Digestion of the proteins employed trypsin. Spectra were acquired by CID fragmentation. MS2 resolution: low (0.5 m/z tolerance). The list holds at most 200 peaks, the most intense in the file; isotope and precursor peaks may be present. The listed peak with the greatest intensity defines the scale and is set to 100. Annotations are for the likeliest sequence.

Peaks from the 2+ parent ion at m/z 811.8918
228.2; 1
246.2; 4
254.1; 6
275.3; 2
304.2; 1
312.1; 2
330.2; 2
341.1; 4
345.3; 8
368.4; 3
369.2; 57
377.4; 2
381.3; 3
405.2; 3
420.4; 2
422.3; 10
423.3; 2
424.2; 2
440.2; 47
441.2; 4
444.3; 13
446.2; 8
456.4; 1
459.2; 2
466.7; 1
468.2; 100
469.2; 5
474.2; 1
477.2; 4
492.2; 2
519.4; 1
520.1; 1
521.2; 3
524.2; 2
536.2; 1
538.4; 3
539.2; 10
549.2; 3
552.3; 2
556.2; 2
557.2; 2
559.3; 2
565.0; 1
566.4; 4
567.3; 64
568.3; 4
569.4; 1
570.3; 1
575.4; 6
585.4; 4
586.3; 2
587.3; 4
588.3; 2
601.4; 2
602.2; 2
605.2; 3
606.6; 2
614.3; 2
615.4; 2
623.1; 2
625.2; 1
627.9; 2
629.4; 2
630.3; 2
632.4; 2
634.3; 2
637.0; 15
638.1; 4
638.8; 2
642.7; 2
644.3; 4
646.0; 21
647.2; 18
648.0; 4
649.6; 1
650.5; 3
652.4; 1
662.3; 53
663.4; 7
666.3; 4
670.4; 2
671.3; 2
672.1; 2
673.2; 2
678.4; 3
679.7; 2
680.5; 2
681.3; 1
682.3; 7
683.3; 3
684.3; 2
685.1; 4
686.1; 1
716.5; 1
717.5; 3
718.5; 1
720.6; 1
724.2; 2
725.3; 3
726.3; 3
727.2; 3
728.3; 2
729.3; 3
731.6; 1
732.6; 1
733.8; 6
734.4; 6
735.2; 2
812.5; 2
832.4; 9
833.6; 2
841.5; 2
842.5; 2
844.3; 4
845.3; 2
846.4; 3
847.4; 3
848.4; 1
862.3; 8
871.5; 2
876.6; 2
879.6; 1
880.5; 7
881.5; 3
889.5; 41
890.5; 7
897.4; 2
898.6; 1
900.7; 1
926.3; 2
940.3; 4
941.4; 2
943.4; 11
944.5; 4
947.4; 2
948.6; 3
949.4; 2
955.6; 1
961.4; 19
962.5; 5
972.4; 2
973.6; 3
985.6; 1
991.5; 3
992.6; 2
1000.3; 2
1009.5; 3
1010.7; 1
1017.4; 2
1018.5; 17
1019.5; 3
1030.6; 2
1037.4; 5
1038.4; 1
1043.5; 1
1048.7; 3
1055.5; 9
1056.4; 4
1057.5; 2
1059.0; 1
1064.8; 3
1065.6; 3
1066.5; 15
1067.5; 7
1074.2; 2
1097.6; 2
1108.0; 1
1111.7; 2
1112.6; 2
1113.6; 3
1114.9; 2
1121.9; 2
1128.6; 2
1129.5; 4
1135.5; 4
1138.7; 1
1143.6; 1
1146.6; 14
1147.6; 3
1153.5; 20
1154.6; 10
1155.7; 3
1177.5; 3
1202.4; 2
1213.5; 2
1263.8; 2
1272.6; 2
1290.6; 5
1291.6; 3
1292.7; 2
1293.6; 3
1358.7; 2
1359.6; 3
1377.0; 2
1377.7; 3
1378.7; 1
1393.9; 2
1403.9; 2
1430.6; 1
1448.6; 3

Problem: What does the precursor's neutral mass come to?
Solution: Neutral mass: 1621.769 Da; formula: (m/z − 1.00728) × 2.

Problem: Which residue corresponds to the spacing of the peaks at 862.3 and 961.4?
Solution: They sit 99.1 apart, and that matches valine (V) (residue mass 99.1).

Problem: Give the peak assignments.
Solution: 246.2 (y2) | 345.3 (y3) | 446.2 (y4) | 575.4 (y5) | 662.3 (y6) | 832.4 (y8) | 889.5 (y9) | 1018.5 (y10) | 1146.6 (y11) | 1293.6 (y12) | 477.2 (b4) | 605.2 (b5) | 734.4 (b6) | 862.3 (b8) | 961.4 (b9) | 1177.5 (b11) | 1377.7 (b13) | 1448.6 (b14) | 644.3 (y6-H2O) | 871.5 (y9-H2O) | 1129.5 (y11-NH3) | 312.1 (b3-H2O) | 459.2 (b4-H2O) | 587.3 (b5-H2O) | 844.3 (b8-H2O) | 943.4 (b9-H2O) | 1359.6 (b13-H2O) | 663.4 (y6 M+1) | 833.6 (y8 M+1) | 890.5 (y9 M+1) | 962.5 (b9 M+1) | 1019.5 (y10 M+1) | 1147.6 (y11 M+1) | 1378.7 (b13 M+1)

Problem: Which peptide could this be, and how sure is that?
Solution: DTLM[Oxidation]QEGAVSETVAR - firm, 99%

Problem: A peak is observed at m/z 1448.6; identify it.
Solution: m/z 1448.6 is identified as b14, representing the first 14 residues (DTLMQEGAVSETVA), charge 1+.

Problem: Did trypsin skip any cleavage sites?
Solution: Missed cleavages: none.